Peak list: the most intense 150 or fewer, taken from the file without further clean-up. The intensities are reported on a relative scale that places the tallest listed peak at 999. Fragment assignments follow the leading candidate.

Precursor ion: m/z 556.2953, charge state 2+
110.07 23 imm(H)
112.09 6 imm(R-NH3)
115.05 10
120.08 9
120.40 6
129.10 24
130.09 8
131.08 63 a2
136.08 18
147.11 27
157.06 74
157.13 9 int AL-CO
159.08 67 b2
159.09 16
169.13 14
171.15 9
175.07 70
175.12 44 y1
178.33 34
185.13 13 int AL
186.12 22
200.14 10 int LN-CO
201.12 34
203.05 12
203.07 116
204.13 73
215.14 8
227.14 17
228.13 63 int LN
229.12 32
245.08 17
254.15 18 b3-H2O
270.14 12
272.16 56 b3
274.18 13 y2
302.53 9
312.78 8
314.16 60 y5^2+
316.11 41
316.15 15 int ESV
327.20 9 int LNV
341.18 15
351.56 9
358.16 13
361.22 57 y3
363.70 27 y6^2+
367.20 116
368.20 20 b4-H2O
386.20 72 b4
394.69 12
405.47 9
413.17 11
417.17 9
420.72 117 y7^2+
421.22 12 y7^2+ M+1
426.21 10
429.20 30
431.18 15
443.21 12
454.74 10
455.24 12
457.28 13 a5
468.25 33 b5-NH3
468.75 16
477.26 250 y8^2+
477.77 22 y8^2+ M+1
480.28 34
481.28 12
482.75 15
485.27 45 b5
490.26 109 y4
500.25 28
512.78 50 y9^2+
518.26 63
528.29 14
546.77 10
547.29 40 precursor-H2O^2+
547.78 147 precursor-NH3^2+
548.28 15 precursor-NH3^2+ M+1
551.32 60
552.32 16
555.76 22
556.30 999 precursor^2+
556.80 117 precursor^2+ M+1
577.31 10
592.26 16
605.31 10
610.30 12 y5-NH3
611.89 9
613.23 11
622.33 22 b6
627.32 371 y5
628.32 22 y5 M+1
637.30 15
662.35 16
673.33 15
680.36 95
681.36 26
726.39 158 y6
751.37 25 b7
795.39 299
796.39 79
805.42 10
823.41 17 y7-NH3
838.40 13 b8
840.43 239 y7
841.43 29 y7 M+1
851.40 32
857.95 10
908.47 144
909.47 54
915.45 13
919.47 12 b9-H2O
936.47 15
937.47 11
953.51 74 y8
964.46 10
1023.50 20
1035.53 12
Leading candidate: SALNVHESVR - very high
Elemental formula: C46H78N16O16
Calculated monoisotopic mass: 1110.5782 Da
Share of listed intensity explained: 62%
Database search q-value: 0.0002
Neutral mass: 1110.576 Da
Peptide ends: one end was not made by the enzyme
Order taken from the database: none

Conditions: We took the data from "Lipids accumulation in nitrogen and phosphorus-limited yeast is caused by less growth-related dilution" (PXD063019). Species in the dataset: Yarrowia lipolytica and Rhodotorula toruloides. The study tests whether lipid accumulation in nitrogen- or phosphorus-limited oleaginous yeasts comes from higher lipid biosynthetic flux or from less dilution by growth, using 13C-glucose tracing and quantitative proteomics in Rhodotorula toruloides and Yarrowia lipolytica. These runs are label-free, absolute-quantification proteomics of R. toruloides lysate spiked with the UPS2 standard and fractionated by reverse-phase HPLC. Sample conditions: strain: IFO0880; material: cells; method: label-free data-dependent acquisition, Orbitrap Fusion Lumos. Cleaved with trypsin. Note that fragmentation was by HCD.